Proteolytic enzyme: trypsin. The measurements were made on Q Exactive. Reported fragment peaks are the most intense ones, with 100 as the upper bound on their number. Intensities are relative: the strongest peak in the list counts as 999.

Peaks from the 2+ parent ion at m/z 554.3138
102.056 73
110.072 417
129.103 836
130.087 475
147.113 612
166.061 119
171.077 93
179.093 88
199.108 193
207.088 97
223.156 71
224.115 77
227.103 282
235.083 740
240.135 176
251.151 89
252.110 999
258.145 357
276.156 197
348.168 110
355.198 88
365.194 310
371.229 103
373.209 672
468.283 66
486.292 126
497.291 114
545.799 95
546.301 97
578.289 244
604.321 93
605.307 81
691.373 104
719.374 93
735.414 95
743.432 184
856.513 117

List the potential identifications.
NHLKELPEK
Probability: 99%

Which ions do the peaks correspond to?
102.056 immonium E
110.072 immonium H
129.103 y1-H2O
130.087 y1-NH3
147.113 y1
199.108 internal PE-CO
223.156 internal HL-CO
224.115 a2
227.103 internal PE
235.083 b2-NH3
251.151 internal HL
252.110 b2
258.145 y2-H2O
276.156 y2
348.168 b3-NH3
355.198 y3-H2O
365.194 b3
371.229 internal LKE
373.209 y3
468.283 y4-H2O
486.292 y4
497.291 y8 2+
545.799 precursor-NH3 2+
546.301 precursor-NH3 2+ iso1
604.321 b5-H2O
605.307 b5-NH3
735.414 b6
743.432 y6
856.513 y7

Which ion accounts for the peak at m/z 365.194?
The peak at m/z 365.194 belongs to b3, i.e. the first 3 residues (NHL), charge 1+.

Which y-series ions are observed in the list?
y1, y2, y3, y4, y6, y7 and y8.

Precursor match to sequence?
With a calculated m/z of 554.3115, the error comes to +4.2 ppm.